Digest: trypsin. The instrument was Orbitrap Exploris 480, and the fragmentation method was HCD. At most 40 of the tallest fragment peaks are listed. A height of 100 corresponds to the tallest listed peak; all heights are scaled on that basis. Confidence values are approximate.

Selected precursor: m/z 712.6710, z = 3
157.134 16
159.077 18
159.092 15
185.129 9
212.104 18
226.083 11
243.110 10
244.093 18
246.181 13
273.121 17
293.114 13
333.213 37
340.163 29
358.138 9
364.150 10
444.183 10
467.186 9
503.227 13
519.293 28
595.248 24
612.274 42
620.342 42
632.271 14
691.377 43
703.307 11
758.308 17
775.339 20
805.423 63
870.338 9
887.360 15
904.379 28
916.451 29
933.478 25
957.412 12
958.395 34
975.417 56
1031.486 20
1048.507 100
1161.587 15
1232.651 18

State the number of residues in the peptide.
Length: 19 residues.

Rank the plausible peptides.
TGNPNQYEAIDQNATWSVK
Confidence: 99%
Other possibilities: none close

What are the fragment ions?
[(157.13, "internal AI-CO"), (159.08, "b2"), (159.09, "Imm-W"), (185.13, "internal AI"), (212.10, "internal NP"), (243.11, "internal NQ"), (244.09, "internal DQ"), (246.18, "y2"), (273.12, "b3"), (293.11, "internal YE"), (333.21, "y3"), (340.16, "internal PNQ"), (358.14, "internal DQN"), (364.15, "internal YEA"), (467.19, "b5-NH3"), (503.23, "internal PNQY"), (519.29, "y4"), (595.25, "b6-NH3"), (612.27, "b6"), (620.34, "y5"), (632.27, "internal PNQYE"), (691.38, "y6"), (703.31, "internal PNQYEA"), (758.31, "b7-NH3"), (775.34, "b7"), (805.42, "y7"), (887.36, "b8-NH3"), (904.38, "b8"), (916.45, "y8-NH3"), (933.48, "y8"), (957.41, "b9-H2O"), (958.40, "b9-NH3"), (975.42, "b9"), (1031.49, "y9-NH3"), (1048.51, "y9"), (1161.59, "y10")]

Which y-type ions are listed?
y2, y3, y4, y5, y6, y7, y8, y9 and y10.